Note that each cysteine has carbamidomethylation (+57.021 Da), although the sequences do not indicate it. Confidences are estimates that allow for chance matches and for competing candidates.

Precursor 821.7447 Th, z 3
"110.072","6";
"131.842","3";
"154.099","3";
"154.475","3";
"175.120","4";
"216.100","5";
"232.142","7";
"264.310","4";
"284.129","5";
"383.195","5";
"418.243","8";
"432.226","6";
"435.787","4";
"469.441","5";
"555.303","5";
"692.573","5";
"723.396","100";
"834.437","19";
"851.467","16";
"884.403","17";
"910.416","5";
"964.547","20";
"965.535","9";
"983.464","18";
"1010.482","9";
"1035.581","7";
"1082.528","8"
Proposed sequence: M[+15.9949]ERPAPGEVVMSQAIQPAHATAR
Certainty: fairly confident
Close rivals: none close
PTMs: oxidation on M1
Molecular formula: C103H171N33O33S2
Error: -1.5 ppm
Intensity explained: 79%
Bonds covered: 10 of 22
Organism: Homo sapiens
Order not shown by the fragments: M1-E8, M11-Q13, P17-A18, A20-A22
Peak annotations: y1 (175.12), y4 (418.24), y5 (555.30), y7 (723.40), y8 (851.47), y9 (964.55), y10 (1035.58), b8 (884.40), b9 (983.46), b10 (1082.53), y8-NH3 (834.44), internal SQ (216.10), internal PGE (284.13), internal PGEV (383.20), H immonium (110.07)

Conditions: Taxon: Homo sapiens. Protein cleavage by trypsin. Fragmentation: HCD.